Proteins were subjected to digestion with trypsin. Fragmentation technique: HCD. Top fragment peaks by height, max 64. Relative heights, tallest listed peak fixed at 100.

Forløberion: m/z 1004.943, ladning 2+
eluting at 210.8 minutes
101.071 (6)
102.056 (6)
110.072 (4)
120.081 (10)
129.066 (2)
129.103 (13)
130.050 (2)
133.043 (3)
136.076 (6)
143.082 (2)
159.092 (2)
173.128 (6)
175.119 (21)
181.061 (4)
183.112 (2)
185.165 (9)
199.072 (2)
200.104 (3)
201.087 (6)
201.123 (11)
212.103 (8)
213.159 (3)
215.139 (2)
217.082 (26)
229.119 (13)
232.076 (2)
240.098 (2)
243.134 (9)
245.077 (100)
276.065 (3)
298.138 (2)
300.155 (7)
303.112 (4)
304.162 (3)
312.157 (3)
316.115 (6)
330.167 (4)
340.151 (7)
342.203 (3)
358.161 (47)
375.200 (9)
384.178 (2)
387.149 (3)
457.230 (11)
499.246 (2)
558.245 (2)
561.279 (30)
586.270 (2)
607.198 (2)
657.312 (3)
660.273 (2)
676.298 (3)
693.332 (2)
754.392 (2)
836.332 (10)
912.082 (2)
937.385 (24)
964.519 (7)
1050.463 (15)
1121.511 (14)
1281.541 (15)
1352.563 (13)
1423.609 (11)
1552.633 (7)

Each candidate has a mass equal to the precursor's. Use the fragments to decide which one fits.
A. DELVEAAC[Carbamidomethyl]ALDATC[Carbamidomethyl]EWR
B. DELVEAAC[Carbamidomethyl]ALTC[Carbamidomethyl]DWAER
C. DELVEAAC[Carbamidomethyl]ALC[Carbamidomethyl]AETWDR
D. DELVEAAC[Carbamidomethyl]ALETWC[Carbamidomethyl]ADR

Best fit: B

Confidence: 99%
Assigned peaks: 245.077 b(2) | 358.161 b(3) | 561.279 y(4) | 217.082 a(2) | 937.385 y(7) | 175.119 y(1) | 1281.541 y(10) | 1050.463 y(8) | 1121.511 y(9) | 1352.563 y(11) | 229.119 VE internal | 201.123 VE-CO internal | 457.230 b(4) | 1423.609 y(12) | 836.332 y(6) | 185.165 LV-CO internal | 375.200 y(3) | 243.134 EL internal | 300.155 VEA internal | 1552.633 y(13) | 340.151 b(3)-H2O | 201.087 EA internal | 102.056 imm E | 330.167 a(3) | 303.112 AAC[Carbamidomethyl] internal | 213.159 LV internal | 304.162 y(2) | 676.298 y(5) | 133.043 imm C(cam) | 276.065 C[Carbamidomethyl]D internal | 657.312 b(6) | 342.203 ELV internal | 159.092 imm W | 232.076 AC[Carbamidomethyl] internal | 215.139 LT internal | 143.082 AA internal | 586.270 b(5)